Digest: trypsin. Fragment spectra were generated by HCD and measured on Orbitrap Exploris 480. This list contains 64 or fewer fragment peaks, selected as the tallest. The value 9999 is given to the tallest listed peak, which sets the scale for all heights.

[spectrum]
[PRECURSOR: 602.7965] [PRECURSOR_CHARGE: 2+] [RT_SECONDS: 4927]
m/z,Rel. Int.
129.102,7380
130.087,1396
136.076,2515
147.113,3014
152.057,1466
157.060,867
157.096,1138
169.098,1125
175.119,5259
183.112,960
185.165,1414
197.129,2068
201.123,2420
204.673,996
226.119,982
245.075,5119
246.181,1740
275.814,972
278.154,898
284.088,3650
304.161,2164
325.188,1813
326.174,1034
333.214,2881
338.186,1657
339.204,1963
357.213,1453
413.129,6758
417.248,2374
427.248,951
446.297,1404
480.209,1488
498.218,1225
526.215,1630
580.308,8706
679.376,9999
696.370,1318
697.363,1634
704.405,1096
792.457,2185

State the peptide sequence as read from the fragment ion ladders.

Precursor at m/z 602.7965 and 2+, hence neutral mass 1203.578 Da.

With water plus a proton (19.018) as the starting point, the y ladder from the C-terminus reads:
y1 175.119: +156.101 = R
y2 304.161: +129.042 = E
y3 417.248: +113.087 = L/I
y4 580.308: +163.060 = Y
y5 679.376: +99.068 = V
y6 792.457: +113.081 = L/I
Between the last y ion and the whole peptide (MH+): 412.13 = a gap that this step does not resolve

Starting from a proton (1.007), the b series reads from the N-terminus:
b ion 284.088: +283.081 = a gap that this step does not resolve
b ion 413.129: +129.041 = E
b ion 526.215: +113.086 = L/I

These steps get as far as <283.081>ELVYLER, leaving the gaps open. Each L may be isoleucine.

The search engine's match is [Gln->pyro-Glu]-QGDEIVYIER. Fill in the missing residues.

283.081 = [Gln->pyro-Glu]-QGD (calculated 283.080)
Its calculated mass is 1203.577 Da, and the precursor gives 1203.578.

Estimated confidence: near certain
Peak annotations: 175.119: y_1, 304.161: y_2, 417.248: y_3, 580.308: y_4, 679.376: y_5, 792.457: y_6, 284.088: b_3, 413.129: b_4, 526.215: b_5, 498.218: a_5, 245.075: int(DE), 136.076: immonium Y